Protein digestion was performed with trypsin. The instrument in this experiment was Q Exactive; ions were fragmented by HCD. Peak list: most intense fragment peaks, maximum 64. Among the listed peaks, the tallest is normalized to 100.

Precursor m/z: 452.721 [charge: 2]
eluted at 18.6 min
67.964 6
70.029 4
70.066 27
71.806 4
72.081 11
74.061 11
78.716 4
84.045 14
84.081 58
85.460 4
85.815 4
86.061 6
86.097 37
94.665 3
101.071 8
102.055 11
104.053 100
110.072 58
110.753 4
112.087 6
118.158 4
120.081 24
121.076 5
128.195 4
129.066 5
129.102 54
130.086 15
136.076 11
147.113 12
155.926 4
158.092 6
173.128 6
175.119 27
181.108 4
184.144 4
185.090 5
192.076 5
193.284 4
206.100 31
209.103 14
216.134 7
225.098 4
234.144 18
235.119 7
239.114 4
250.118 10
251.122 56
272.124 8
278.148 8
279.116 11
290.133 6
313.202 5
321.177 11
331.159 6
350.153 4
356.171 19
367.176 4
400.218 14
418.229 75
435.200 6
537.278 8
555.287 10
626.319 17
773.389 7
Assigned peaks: y1 at 147.113, y2 at 234.144, y3 at 321.177, y4 at 418.229, y5 at 555.287, y5²⁺ at 278.148, y6 at 626.319, y7 at 773.389, b2 at 279.116, b3 at 350.153, y1-H2O at 129.102, y1-NH3 at 130.086, y2-H2O at 216.134, y4-H2O at 400.218, y5-H2O at 537.278, a2 at 251.122, AH-CO internal at 181.108, PS internal at 185.090, AH internal at 209.103, HP internal at 235.119, PSS internal at 272.124, FAH internal at 356.171, immonium P at 70.066, immonium K-NH3 at 84.081, immonium M at 104.053, immonium H at 110.072, immonium F at 120.081
Shortlist:
1) MFAHPSSK	near certain
Mods: none
Formula: C40H61N11O11S
Backbone bonds with an ion: 7 of 7
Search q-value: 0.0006
Observed mass: 903.427 Da
Residues whose order the peaks leave open: none